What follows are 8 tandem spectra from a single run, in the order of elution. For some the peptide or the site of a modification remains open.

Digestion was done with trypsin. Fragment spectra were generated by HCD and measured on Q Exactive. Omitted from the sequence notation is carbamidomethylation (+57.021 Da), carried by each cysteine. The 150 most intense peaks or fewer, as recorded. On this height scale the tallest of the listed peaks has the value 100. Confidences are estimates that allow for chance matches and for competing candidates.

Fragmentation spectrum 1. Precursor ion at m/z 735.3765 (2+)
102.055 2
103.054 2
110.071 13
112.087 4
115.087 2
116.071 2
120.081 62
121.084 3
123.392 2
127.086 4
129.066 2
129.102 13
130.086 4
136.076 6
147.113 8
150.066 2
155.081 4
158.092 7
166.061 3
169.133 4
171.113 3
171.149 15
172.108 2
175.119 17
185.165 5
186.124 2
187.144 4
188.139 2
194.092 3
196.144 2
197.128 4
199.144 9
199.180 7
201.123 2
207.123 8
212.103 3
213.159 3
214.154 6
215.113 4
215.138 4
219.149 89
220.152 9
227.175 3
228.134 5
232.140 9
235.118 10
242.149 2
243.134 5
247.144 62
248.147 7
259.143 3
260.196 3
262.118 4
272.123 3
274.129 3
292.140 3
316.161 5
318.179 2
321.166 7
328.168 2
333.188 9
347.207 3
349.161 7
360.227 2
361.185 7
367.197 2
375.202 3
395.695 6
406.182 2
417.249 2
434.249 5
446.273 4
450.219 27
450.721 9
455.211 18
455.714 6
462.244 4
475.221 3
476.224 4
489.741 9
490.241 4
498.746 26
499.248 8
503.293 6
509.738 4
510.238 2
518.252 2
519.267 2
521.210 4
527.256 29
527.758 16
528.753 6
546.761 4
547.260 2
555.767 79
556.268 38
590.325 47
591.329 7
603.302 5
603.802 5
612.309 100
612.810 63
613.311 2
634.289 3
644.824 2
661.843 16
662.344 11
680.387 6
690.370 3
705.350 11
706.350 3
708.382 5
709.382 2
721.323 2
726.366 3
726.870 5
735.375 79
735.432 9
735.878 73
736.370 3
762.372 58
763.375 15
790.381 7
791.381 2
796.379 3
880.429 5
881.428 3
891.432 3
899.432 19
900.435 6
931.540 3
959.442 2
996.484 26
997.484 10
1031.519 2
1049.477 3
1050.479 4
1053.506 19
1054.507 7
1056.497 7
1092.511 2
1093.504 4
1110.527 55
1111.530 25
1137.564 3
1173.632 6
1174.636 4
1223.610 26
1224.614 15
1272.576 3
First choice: unidentified
Precursor neutral mass: 1468.738 Da

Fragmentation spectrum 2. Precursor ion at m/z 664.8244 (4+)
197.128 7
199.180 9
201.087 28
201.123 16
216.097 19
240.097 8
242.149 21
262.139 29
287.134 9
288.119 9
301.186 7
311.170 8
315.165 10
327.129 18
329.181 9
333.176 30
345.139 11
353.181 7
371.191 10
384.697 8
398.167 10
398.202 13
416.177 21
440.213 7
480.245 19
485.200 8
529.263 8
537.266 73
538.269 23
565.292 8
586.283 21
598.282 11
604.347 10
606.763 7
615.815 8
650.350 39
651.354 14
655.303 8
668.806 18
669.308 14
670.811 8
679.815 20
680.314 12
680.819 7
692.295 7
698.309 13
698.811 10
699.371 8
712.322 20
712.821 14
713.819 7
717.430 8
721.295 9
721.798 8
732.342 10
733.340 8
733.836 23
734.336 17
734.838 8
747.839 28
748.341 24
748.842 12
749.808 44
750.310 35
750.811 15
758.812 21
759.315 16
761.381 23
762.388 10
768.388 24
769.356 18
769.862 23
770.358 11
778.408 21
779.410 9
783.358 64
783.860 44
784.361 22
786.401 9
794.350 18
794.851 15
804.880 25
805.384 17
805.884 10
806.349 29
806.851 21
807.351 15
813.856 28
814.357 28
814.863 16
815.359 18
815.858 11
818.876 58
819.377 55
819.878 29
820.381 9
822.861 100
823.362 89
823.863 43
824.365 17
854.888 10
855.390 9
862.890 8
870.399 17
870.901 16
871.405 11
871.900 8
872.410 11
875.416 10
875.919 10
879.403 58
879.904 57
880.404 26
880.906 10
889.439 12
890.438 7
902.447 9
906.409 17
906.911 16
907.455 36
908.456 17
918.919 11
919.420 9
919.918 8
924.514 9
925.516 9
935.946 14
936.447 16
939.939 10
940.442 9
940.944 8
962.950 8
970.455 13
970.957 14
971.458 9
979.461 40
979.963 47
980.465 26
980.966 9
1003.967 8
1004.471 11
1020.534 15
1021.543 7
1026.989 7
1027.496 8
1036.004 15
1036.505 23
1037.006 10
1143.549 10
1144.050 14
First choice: AVAESGAISIIGGGDSAAAIEQLGFADK + a calcium ion in place of two protons (+37.947 Da) (site open)
How sure: 90%
Precursor neutral mass: 2655.268 Da
Annotation: 201.087 = internal AE, 201.123 = internal IS, 216.097 = internal SGA, 242.149 = b3, 262.139 = y2, 288.119 = internal AES, 315.165 = y3-18, 329.181 = internal SGAI, 333.176 = y3, 345.139 = internal AESG, 353.181 = b4-18, 371.191 = b4, 440.213 = b5-18, 480.245 = y4, 537.266 = y5, 538.269 = y5 iso1, 586.283 = b7, 650.350 = y6, 651.354 = y6 iso1, 699.371 = b8, 761.381 = y7-17, 762.388 = y7-17 iso1, 768.388 = b9-18, 778.408 = y7, 779.410 = y7 iso1, 786.401 = b9, 794.350 = y16(2+), 794.851 = y16(2+) iso1, 813.856 = y17-18(2+), 814.357 = y17-18(2+) iso1, 814.863 = y17-18(2+) iso2, 815.359 = y17-18(2+) iso3, 822.861 = y17(2+), 823.362 = y17(2+) iso1, 823.863 = y17(2+) iso2, 824.365 = y17(2+) iso3, 870.399 = y18-18(2+), 870.901 = y18-18(2+) iso1, 871.405 = y18-18(2+) iso2, 871.900 = y18-18(2+) iso3, 879.403 = y18(2+), 879.904 = y18(2+) iso1, 880.404 = y18(2+) iso2, 880.906 = y18(2+) iso3, 889.439 = y8-18, 890.438 = y8-18 iso1, 907.455 = y8, 908.456 = y8 iso1, 935.946 = y19(2+), 936.447 = y19(2+) iso1, 970.455 = y20-18(2+), 970.957 = y20-18(2+) iso1, 971.458 = y20-18(2+) iso2, 979.461 = y20(2+), 979.963 = y20(2+) iso1, 980.465 = y20(2+) iso2, 980.966 = y20(2+) iso3, 1020.534 = y9, 1021.543 = y9 iso1, 1026.989 = y21-18(2+), 1027.496 = y21-18(2+) iso1, 1036.004 = y21(2+), 1036.505 = y21(2+) iso1, 1037.006 = y21(2+) iso2, 1143.549 = y24(2+), 1144.050 = y24(2+) iso1

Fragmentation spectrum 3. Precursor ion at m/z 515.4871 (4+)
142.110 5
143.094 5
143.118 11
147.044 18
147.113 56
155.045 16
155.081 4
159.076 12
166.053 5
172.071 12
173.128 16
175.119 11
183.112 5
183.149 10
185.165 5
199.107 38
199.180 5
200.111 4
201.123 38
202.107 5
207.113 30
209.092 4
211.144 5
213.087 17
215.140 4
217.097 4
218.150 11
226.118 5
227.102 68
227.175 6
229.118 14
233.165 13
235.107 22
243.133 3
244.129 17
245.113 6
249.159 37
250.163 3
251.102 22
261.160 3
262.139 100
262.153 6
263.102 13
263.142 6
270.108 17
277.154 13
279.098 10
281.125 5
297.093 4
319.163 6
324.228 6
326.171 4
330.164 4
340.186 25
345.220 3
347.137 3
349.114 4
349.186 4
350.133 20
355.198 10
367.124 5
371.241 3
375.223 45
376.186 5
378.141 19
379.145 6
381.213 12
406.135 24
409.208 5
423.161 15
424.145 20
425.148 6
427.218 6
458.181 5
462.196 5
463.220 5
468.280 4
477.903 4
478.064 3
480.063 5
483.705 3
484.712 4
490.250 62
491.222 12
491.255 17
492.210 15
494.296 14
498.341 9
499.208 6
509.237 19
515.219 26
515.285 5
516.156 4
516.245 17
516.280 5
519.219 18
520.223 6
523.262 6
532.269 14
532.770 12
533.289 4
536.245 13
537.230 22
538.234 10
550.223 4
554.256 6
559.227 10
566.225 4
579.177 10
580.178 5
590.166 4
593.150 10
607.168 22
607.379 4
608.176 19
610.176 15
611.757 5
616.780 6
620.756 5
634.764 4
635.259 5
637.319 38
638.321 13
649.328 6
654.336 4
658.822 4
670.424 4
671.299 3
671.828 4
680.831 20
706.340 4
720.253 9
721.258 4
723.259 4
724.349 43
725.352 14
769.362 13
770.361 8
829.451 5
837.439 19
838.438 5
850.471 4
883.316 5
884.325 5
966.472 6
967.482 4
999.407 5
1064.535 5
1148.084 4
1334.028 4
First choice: GNGPDLIYLPELSFDIDK with an iron(III) ion in place of three protons (+52.911 Da) (unlocalised)
How sure: 90%
Precursor neutral mass: 2057.919 Da
Annotation: 147.113 = y1, 155.045 = b2-17, 172.071 = b2, 244.129 = y2-18, 245.113 = y2-17, 262.139 = y2, 263.142 = y2 iso1, 319.163 = y5(2+), 330.164 = internal ELS, 340.186 = internal LPE, 350.133 = internal SFD, 375.223 = y3, 376.186 = internal FDI, 427.218 = internal PELS, 463.220 = internal LSFD, 490.250 = y4, 491.255 = y4 iso1, 523.262 = y9-18(2+), 532.269 = y9(2+), 532.770 = y9(2+) iso1, 579.177 = a6, 580.178 = a6 iso1, 607.168 = b6, 637.319 = y5, 638.321 = y5 iso1, 706.340 = y6-18, 720.253 = b7, 721.258 = b7 iso1, 724.349 = y6, 725.352 = y6 iso1, 837.439 = y7, 838.438 = y7 iso1, 883.316 = b8, 884.325 = b8 iso1, 966.472 = y8, 967.482 = y8 iso1

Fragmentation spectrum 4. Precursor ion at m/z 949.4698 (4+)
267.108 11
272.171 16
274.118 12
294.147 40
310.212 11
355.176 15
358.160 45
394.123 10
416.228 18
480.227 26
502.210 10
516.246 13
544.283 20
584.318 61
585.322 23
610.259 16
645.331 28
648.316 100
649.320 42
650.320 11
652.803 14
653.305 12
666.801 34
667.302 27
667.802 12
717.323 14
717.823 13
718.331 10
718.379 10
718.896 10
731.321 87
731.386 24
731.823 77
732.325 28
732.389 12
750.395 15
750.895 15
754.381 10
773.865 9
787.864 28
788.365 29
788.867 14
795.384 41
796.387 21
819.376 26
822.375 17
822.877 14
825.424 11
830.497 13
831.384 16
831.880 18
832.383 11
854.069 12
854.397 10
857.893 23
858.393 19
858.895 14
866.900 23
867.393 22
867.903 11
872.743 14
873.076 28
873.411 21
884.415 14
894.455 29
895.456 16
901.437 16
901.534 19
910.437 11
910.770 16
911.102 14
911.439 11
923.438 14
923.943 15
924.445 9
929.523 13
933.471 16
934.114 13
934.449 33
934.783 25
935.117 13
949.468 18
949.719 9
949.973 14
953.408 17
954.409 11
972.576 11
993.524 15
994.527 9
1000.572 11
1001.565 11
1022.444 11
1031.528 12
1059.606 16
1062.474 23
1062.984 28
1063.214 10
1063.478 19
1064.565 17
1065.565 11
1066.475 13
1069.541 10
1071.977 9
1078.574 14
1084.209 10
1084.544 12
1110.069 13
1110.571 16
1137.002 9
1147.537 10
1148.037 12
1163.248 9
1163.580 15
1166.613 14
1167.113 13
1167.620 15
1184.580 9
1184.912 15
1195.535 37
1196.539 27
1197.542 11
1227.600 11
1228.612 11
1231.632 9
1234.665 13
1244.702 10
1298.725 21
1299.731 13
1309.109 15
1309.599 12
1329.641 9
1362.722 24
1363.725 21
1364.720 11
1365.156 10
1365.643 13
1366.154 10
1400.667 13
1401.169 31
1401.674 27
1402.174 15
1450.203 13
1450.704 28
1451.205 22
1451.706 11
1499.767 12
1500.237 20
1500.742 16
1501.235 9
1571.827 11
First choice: IEDWASHNIEHEISAIYDVAHGAGLAVVFPAWM(ox)K via the M+2 peak
How sure: 95%
Competing matches: IEDWASHNIEHEISAIYDVAHGAGLAVVFPAW(ox)MK via the M+2 peak (confidence 5%)
Too few site-determining ions to place the modification firmly.
Molecular formula: C174H254N44O50S
Calculated mass: 3791.8406 Da
Cleavages seen: 20 of 33
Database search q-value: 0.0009
Precursor neutral mass: 3793.850 Da (M+2 peak)
Annotation under the best match: 267.108 = internal EH, 294.147 = y2, 355.176 = internal PAW, 358.160 = b3, 416.228 = y3-64, 480.227 = y3, 502.210 = internal PAWM(ox), 584.318 = y5-64, 585.322 = y5-64 iso1, 648.316 = y5, 649.320 = y5 iso1, 650.320 = y5 iso2, 666.801 = b11(2+), 667.302 = b11(2+) iso1, 667.802 = b11(2+) iso2, 731.321 = b12(2+), 731.386 = y6-64, 731.823 = b12(2+) iso1, 732.325 = b12(2+) iso2, 732.389 = y6-64 iso1, 750.395 = y14(2+), 750.895 = y14(2+) iso1, 787.864 = b13(2+), 788.365 = b13(2+) iso1, 788.867 = b13(2+) iso2, 795.384 = y6, 796.387 = y6 iso1, 822.375 = b14-18(2+), 822.877 = b14-18(2+) iso1, 831.384 = b14(2+), 831.880 = b14(2+) iso1, 832.383 = b14(2+) iso2, 857.893 = b15-18(2+), 858.393 = b15-18(2+) iso1, 858.895 = b15-18(2+) iso2, 866.900 = b15(2+), 872.743 = b24(3+), 873.076 = b24(3+) iso1, 873.411 = b24(3+) iso2, 894.455 = y7, 895.456 = y7 iso1, 910.437 = b25(3+), 910.770 = b25(3+) iso1, 911.102 = b25(3+) iso2, 911.439 = b25(3+) iso3, 923.438 = b16(2+), 923.943 = b16(2+) iso1, 924.445 = b16(2+) iso2, 929.523 = y8-64, 934.114 = b26(3+), 934.449 = b26(3+) iso1, 934.783 = b26(3+) iso2, 935.117 = b26(3+) iso3, 953.408 = b8, 954.409 = b8 iso1, 993.524 = y8, 994.527 = y8 iso1, 1064.565 = y9, 1065.565 = y9 iso1, 1110.069 = y21(2+), 1110.571 = y21(2+) iso1, 1147.537 = b20(2+), 1148.037 = b20(2+) iso1, 1166.613 = y22(2+), 1167.113 = y22(2+) iso1, 1167.620 = y22(2+) iso2, 1195.535 = b10, 1196.539 = b10 iso1, 1197.542 = b10 iso2, 1234.665 = y11, 1298.725 = y13-64, 1299.731 = y13-64 iso1, 1362.722 = y13, 1363.725 = y13 iso1, 1364.720 = y13 iso2, 1365.156 = b25(2+), 1400.667 = b26(2+), 1401.169 = b26(2+) iso1, 1401.674 = b26(2+) iso2, 1402.174 = b26(2+) iso3, 1450.203 = b27(2+), 1450.704 = b27(2+) iso1, 1451.205 = b27(2+) iso2, 1451.706 = b27(2+) iso3, 1499.767 = y14

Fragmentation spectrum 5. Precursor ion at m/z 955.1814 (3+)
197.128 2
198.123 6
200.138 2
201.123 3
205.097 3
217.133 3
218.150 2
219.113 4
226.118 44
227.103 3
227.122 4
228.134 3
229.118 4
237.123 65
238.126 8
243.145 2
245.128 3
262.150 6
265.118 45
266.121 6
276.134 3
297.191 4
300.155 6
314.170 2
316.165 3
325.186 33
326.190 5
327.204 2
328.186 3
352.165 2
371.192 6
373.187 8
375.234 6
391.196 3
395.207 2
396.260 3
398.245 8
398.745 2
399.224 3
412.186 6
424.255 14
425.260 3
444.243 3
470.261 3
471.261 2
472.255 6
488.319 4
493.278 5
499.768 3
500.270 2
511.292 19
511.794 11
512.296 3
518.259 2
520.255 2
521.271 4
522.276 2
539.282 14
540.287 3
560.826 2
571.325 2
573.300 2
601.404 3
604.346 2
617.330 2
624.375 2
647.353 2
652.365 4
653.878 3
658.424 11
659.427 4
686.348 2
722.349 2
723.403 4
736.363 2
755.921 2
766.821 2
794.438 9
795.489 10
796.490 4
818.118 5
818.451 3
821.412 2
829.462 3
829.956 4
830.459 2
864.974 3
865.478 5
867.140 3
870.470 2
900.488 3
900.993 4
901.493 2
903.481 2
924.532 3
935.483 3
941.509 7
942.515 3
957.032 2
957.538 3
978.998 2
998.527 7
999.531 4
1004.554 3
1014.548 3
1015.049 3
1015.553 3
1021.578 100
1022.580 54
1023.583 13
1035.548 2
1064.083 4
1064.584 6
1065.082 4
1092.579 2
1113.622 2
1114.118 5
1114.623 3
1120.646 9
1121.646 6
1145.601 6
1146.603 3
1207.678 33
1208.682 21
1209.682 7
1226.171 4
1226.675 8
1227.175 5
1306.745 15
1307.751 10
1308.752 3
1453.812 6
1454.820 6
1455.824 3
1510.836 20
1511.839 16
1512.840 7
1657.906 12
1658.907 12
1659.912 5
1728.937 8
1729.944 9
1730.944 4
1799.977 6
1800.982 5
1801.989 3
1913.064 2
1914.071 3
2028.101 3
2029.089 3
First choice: TYFPQVVDLAAFGFVSVPEHGLIISR via the M+1 peak
How sure: 99%
Molecular formula: C136H204N32O36
Calculated mass: 2861.5116 Da
Cleavages seen: 22 of 25
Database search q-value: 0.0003
Precursor neutral mass: 2862.522 Da (M+1 peak)
Annotation: 197.128 = internal VP, 198.123 = internal PQ-28, 200.138 = internal QV-28, 201.123 = internal IS, 205.097 = internal FG, 217.133 = internal FP-28, 219.113 = internal AF, 226.118 = internal PQ, 227.103 = internal PE, 227.122 = internal PQ iso1, 228.134 = internal QV, 229.118 = internal DL, 237.123 = a2, 238.126 = a2 iso1, 245.128 = internal FP, 262.150 = y2, 265.118 = b2, 266.121 = b2 iso1, 276.134 = internal AFG, 300.155 = internal DLA, 314.170 = internal VVD, 325.186 = internal PQV, 326.190 = internal PQV iso1, 327.204 = internal QVV, 328.186 = internal VDL, 352.165 = internal FGF, 371.192 = internal DLAA, 373.187 = internal FPQ, 375.234 = y3, 391.196 = internal GFVS, 398.245 = y7(2+), 398.745 = y7(2+) iso1, 399.224 = internal VDLA, 412.186 = b3, 424.255 = internal PQVV, 425.260 = internal PQVV iso1, 472.255 = internal FPQV, 488.319 = y4, 511.292 = y9(2+), 511.794 = y9(2+) iso1, 512.296 = y9(2+) iso2, 539.282 = internal PQVVD, 540.287 = internal PQVVD iso1, 560.826 = y10(2+), 601.404 = y5, 604.346 = y11(2+), 647.353 = internal PEHGLI, 652.365 = internal PQVVDL, 653.878 = y12(2+), 658.424 = y6, 659.427 = y6 iso1, 736.363 = b6, 755.921 = y14(2+), 795.489 = y7, 796.490 = y7 iso1, 829.462 = y15(2+), 829.956 = y15(2+) iso1, 830.459 = y15(2+) iso2, 864.974 = y16(2+), 865.478 = y16(2+) iso1, 900.488 = y17(2+), 900.993 = y17(2+) iso1, 901.493 = y17(2+) iso2, 924.532 = y8, 957.032 = y18(2+), 957.538 = y18(2+) iso1, 1004.554 = y9-17, 1014.548 = y19(2+), 1015.049 = y19(2+) iso1, 1015.553 = y19(2+) iso2, 1021.578 = y9, 1022.580 = y9 iso1, 1023.583 = y9 iso2, 1064.083 = y20(2+), 1064.584 = y20(2+) iso1, 1065.082 = y20(2+) iso2, 1113.622 = y21(2+), 1114.118 = y21(2+) iso1, 1114.623 = y21(2+) iso2, 1120.646 = y10, 1121.646 = y10 iso1, 1207.678 = y11, 1208.682 = y11 iso1, 1209.682 = y11 iso2, 1226.171 = y23(2+), 1226.675 = y23(2+) iso1, 1227.175 = y23(2+) iso2, 1306.745 = y12, 1307.751 = y12 iso1, 1308.752 = y12 iso2, 1453.812 = y13, 1454.820 = y13 iso1, 1455.824 = y13 iso2, 1510.836 = y14, 1511.839 = y14 iso1, 1512.840 = y14 iso2, 1657.906 = y15, 1658.907 = y15 iso1, 1659.912 = y15 iso2, 1728.937 = y16, 1729.944 = y16 iso1, 1730.944 = y16 iso2, 1799.977 = y17, 1800.982 = y17 iso1, 1801.989 = y17 iso2, 1913.064 = y18, 1914.071 = y18 iso1, 2028.101 = y19, 2029.089 = y19 iso1

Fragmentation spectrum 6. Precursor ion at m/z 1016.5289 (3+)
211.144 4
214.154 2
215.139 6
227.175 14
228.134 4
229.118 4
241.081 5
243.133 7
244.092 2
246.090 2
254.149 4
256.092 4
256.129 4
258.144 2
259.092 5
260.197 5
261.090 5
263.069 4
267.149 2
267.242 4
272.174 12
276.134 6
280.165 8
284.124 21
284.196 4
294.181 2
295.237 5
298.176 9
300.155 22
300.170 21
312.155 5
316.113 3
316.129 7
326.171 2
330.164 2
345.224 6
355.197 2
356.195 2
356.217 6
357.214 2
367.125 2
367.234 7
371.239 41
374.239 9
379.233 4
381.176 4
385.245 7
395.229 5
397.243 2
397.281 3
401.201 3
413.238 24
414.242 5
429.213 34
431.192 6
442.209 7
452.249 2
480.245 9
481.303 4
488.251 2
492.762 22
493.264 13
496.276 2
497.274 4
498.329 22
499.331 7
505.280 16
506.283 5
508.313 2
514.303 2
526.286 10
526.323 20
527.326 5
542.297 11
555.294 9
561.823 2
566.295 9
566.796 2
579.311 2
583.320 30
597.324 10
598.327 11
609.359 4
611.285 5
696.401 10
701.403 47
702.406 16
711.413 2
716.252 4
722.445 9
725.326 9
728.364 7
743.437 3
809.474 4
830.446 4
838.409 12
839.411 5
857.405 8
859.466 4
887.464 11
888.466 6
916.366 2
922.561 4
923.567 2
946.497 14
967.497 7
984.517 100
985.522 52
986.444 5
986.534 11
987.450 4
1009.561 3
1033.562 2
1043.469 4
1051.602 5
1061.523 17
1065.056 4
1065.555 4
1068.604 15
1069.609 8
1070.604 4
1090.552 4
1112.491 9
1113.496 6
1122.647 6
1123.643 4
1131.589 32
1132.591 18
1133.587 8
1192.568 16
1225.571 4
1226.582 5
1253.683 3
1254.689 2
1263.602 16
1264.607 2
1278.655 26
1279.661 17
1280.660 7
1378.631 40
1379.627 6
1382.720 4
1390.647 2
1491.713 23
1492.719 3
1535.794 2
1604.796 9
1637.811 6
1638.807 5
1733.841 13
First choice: LLEGLPVTVEAMEEGSLFFPGEPVMNIK via the M+1 peak
How sure: 99%
Molecular formula: C139H220N30O42S2
Calculated mass: 3045.5443 Da
Cleavages seen: 20 of 27
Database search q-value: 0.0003
Precursor neutral mass: 3046.565 Da (M+1 peak)
Annotation: 227.175 = b2, 258.144 = internal GSL, 260.197 = y2, 280.165 = internal PVT-18, 284.124 = internal PGE, 298.176 = internal PVT, 300.155 = internal LEG, 312.155 = internal TVE-18, 316.113 = internal EEG, 326.171 = internal EPV, 330.164 = internal TVE, 356.217 = b3, 357.214 = y3-17, 367.234 = internal GLPV, 374.239 = y3, 381.176 = internal PGEP, 385.245 = a4, 395.229 = b4-18, 397.243 = internal PVTV, 401.201 = internal TVEA, 413.238 = b4, 414.242 = b4 iso1, 431.192 = internal FPGE, 442.209 = internal PVMN, 480.245 = internal PGEPV, 488.251 = y4-17, 492.762 = y9(2+), 493.264 = y9(2+) iso1, 498.329 = a5, 499.331 = a5 iso1, 505.280 = y4, 506.283 = y4 iso1, 508.313 = b5-18, 526.286 = internal PVTVE, 526.323 = b5, 527.326 = b5 iso1, 555.294 = internal PVMNI, 566.295 = y10(2+), 566.796 = y10(2+) iso1, 597.324 = internal PVTVEA, 598.327 = internal PVTVEA iso1, 611.285 = internal PGEPVM, 701.403 = y6, 702.406 = y6 iso1, 722.445 = b7, 830.446 = y7, 887.464 = y8, 888.466 = y8 iso1, 922.561 = b9, 923.567 = b9 iso1, 967.497 = y9-17, 984.517 = y9, 985.522 = y9 iso1, 1051.602 = b10, 1122.647 = b11, 1123.643 = b11 iso1, 1131.589 = y10, 1132.591 = y10 iso1, 1133.587 = y10 iso2, 1253.683 = b12, 1254.689 = b12 iso1, 1278.655 = y11, 1279.661 = y11 iso1, 1280.660 = y11 iso2, 1382.720 = b13, 1535.794 = y14, 1637.811 = b16-18, 1638.807 = b16-18 iso1

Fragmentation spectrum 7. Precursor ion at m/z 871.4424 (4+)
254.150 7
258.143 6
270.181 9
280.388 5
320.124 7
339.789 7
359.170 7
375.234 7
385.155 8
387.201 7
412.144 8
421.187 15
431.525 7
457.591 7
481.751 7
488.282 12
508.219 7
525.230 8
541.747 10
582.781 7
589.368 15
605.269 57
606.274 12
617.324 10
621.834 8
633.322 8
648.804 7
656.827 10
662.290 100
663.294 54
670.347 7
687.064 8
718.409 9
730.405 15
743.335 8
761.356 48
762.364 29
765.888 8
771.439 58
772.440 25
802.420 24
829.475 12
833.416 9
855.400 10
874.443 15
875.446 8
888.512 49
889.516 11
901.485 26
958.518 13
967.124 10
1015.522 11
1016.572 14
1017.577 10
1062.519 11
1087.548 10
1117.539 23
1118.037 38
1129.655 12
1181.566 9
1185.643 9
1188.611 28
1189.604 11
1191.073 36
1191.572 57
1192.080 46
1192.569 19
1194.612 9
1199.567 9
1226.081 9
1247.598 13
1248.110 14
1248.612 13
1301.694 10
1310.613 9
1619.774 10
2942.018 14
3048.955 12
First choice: RYPGGVTAVNDFNLDIEDKEFIILVGPSGCGK via the M+2 peak
How sure: 90%
Molecular formula: C155H242N40O49S
Calculated mass: 3479.7395 Da
Cleavages seen: 13 of 31
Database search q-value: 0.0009
Precursor neutral mass: 3481.740 Da (M+2 peak)
Annotation: 254.150 = internal VGP, 258.143 = internal GVT, 270.181 = internal LVG, 421.187 = y4, 508.219 = y5, 605.269 = y6, 606.274 = y6 iso1, 662.290 = y7, 663.294 = y7 iso1, 743.335 = y8-18, 761.356 = y8, 762.364 = y8 iso1, 802.420 = b8, 874.443 = y9, 875.446 = y9 iso1, 901.485 = b9, 1015.522 = b10, 1117.539 = b20(2+), 1118.037 = b20(2+) iso1, 1191.073 = b21(2+), 1191.572 = b21(2+) iso1, 1192.080 = b21(2+) iso2, 1247.598 = b22(2+), 1248.110 = b22(2+) iso1, 1248.612 = b22(2+) iso2, 1619.774 = b15

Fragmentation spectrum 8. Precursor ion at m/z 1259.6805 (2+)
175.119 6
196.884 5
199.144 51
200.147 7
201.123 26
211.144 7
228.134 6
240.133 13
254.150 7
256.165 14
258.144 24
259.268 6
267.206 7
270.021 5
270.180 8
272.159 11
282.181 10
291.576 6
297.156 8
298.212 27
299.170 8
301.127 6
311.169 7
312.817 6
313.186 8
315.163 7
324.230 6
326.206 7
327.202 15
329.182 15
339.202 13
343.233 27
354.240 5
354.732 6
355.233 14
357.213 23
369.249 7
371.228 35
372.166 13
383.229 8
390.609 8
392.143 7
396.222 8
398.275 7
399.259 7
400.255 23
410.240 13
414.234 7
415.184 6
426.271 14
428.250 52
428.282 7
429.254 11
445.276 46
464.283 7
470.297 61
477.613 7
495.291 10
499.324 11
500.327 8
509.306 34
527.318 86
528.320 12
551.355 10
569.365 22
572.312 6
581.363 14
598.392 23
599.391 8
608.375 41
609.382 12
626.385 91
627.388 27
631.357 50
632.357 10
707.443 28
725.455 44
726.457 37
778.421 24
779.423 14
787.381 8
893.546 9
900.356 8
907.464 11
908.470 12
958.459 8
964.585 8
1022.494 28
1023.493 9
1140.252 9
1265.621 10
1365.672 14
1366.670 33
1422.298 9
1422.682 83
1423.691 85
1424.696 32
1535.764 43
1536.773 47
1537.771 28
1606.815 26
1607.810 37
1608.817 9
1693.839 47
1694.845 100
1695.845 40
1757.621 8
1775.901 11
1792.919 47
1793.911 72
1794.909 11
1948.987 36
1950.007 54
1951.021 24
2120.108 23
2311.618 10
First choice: VVVTGLGVVSALGTEIDEFWNAIK via the M+1 peak
How sure: 99%
Molecular formula: C116H185N27O35
Calculated mass: 2516.3526 Da
Cleavages seen: 16 of 23
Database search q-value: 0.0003
Precursor neutral mass: 2517.346 Da (M+1 peak)
Annotation: 199.144 = b2, 200.147 = b2 iso1, 228.134 = internal GLG, 240.133 = internal VTG-18, 254.150 = internal TGL-18, 256.165 = internal GVV, 258.144 = internal VTG, 270.180 = internal LGV, 272.159 = internal TGL, 298.212 = b3, 299.170 = internal NAI, 327.202 = internal GLGV, 329.182 = internal TGLG, 357.213 = internal VVTG, 369.249 = internal LGVV, 371.228 = internal VTGL, 372.166 = internal WNA, 392.143 = internal DEF, 399.259 = b4, 428.250 = y4-17, 429.254 = y4-17 iso1, 445.276 = y4, 551.355 = b6-18, 569.365 = b6, 598.392 = a7, 599.391 = a7 iso1, 608.375 = b7-18, 609.382 = b7-18 iso1, 626.385 = b7, 627.388 = b7 iso1, 631.357 = y5, 632.357 = y5 iso1, 707.443 = b8-18, 725.455 = b8, 726.457 = b8 iso1, 778.421 = y6, 779.423 = y6 iso1, 893.546 = b10-18, 907.464 = y7, 908.470 = y7 iso1, 964.585 = b11-18, 1022.494 = y8, 1023.493 = y8 iso1, 1365.672 = y11, 1366.670 = y11 iso1, 1422.682 = y12, 1423.691 = y12 iso1, 1424.696 = y12 iso2, 1535.764 = y13, 1536.773 = y13 iso1, 1537.771 = y13 iso2, 1606.815 = y14, 1607.810 = y14 iso1, 1608.817 = y14 iso2, 1693.839 = y15, 1694.845 = y15 iso1, 1695.845 = y15 iso2, 1775.901 = y16-17, 1792.919 = y16, 1793.911 = y16 iso1, 1794.909 = y16 iso2, 1948.987 = y18